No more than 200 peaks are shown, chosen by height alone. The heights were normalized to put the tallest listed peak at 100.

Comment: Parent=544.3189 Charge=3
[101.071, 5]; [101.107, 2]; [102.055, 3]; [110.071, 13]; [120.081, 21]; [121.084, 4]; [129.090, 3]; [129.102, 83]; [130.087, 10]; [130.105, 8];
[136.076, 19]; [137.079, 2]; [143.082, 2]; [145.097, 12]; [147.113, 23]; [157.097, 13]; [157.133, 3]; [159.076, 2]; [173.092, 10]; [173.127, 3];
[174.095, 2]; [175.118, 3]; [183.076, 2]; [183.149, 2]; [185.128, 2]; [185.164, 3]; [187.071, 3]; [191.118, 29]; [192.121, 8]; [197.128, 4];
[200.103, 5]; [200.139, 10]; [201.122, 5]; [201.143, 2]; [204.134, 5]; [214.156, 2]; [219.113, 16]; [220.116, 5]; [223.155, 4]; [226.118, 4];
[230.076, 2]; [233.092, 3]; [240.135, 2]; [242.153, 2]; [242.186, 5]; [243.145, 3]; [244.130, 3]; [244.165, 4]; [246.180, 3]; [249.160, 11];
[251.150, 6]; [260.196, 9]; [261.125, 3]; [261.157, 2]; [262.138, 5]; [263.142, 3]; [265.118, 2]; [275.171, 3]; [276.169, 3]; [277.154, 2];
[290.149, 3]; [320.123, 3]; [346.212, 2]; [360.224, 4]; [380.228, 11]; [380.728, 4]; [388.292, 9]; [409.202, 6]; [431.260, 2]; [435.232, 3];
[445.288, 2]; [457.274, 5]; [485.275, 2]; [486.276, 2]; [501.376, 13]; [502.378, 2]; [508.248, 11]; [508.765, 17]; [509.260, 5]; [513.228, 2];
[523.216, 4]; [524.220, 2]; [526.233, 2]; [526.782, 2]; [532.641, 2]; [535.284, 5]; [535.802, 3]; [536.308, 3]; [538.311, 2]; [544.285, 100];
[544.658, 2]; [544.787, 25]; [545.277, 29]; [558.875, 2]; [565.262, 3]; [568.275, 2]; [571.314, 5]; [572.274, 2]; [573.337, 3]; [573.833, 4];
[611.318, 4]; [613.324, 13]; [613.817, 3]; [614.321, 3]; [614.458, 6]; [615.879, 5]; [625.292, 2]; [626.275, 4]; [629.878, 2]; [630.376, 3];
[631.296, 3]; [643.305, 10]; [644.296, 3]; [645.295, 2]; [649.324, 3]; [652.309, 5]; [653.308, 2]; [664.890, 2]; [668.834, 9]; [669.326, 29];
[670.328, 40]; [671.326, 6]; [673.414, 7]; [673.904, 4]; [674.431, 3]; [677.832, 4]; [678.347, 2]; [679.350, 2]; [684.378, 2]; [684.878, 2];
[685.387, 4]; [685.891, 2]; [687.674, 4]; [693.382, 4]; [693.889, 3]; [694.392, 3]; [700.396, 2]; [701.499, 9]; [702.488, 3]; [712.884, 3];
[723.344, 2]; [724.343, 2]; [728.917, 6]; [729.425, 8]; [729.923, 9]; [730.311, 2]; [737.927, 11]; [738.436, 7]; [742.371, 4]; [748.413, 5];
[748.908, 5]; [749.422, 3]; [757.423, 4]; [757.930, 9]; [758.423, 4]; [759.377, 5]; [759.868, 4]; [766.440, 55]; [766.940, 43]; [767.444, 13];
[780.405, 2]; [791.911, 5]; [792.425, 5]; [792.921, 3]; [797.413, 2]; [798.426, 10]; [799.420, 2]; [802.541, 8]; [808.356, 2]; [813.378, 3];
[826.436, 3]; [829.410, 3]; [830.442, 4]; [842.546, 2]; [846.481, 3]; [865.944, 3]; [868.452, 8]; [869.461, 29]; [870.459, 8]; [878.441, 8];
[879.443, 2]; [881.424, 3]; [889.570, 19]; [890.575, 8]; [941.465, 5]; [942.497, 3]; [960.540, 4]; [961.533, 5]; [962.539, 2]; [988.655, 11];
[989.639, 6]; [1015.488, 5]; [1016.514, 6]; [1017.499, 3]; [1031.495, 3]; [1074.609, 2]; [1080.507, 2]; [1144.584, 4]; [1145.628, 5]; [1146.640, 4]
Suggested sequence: VGEDNKVSTSIIKIK
Assignment confidence: 99%
Molecular formula: C71H127N19O24
Calculated monoisotopic mass: 1629.9301 Da
Precursor mass error: +2.9 ppm
Matched intensity: 32%
Bonds covered: 13 of 14
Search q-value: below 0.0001
Protein's organism: Cellulophaga lytica
Measured neutral mass: 1629.935 Da
Peaks accounted for: a2 129.102, y14^2 766.440, y14^2+i 766.940, y1 147.113, y8 889.570, b2 157.097, y4 501.376, b12-18^2 613.324, y14^2+2i 767.444, y13^2 737.927, b6 643.305, y1-17 130.087, y13-18^2+2i 729.923, y14-17^2 757.930, y3 388.292, y6 701.499, y2 260.196, y7 802.541, y13-18^2+i 729.425, a2+i 130.105, y8+i 890.575, y13^2+i 738.436, y12^2 673.414, y5 614.458, y13-18^2 728.917, y2-18 242.186, b7 742.371, b6-17 626.275, imm E 102.055, b12-17^2 613.817, b8 829.410, b12-17^2+i 614.321, b6-18 625.292, parent-18^3 538.311, y8^2 445.288, y12-17^2 664.890, y4+i 502.378, imm K 101.107, y10^2 558.875
Probable co-eluting peptide: AFAKPYFDK (2+, m/z 543.79): b2 219.113, y2 262.138, b3 290.149, y4 572.274, y5 669.326, y7 868.452

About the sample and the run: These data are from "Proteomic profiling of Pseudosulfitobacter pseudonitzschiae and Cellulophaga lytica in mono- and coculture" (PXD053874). Species in the dataset: Cellulophaga lytica and Pseudosulfitobacter pseudonitzschiae. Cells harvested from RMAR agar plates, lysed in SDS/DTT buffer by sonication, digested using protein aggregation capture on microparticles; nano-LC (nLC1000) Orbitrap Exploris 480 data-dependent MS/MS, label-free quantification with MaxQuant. Sample conditions: material: cells from agar colonies; medium: RMAR agar (1.2% agar). Digest: trypsin. Acquisition details: instrument Orbitrap Exploris 480, fragmentation HCD.